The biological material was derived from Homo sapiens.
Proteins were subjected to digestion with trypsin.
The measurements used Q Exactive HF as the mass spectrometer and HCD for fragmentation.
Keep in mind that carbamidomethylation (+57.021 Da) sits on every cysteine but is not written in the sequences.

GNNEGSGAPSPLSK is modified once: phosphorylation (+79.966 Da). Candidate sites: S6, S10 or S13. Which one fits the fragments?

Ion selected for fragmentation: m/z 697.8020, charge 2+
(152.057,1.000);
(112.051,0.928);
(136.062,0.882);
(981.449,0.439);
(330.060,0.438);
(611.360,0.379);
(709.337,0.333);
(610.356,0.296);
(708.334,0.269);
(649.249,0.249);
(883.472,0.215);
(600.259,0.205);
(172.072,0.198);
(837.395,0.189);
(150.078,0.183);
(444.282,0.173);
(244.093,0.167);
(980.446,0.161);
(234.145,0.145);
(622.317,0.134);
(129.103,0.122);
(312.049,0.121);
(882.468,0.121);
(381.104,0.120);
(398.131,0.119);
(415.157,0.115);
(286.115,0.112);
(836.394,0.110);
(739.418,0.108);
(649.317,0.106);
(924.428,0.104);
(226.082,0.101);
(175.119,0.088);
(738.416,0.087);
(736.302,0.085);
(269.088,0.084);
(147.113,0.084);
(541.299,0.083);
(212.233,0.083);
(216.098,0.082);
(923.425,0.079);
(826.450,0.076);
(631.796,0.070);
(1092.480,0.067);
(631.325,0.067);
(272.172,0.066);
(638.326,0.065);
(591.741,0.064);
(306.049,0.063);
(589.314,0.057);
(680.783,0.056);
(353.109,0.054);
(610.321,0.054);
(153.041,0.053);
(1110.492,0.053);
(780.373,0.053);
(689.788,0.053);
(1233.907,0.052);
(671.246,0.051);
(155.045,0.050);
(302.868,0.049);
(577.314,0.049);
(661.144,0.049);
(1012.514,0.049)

The modification must be on S10, not on S13, to fit y2 at 234.145 and y4 at 444.282. When tested against y6 at 708.334 and y8 at 836.394, the placement at S10 holds and the placement at S6 does not. Site assignment: S10 (GNNEGSGAPS[Phospho]PLSK).

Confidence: confident, 99%
Ion assignments: 129.103 y1-H2O; 147.113 y1; 155.045 b2-NH3; 172.072 b2; 216.098 internal-SGA; 234.145 y2; 269.088 b3-NH3; 286.115 b3; 398.131 b4-NH3; 415.157 b4; 444.282 y4; 610.356 y6-H3PO4; 708.334 y6; 738.416 y8-H3PO4; 836.394 y8; 882.468 y10-H3PO4; 923.425 y9; 980.446 y10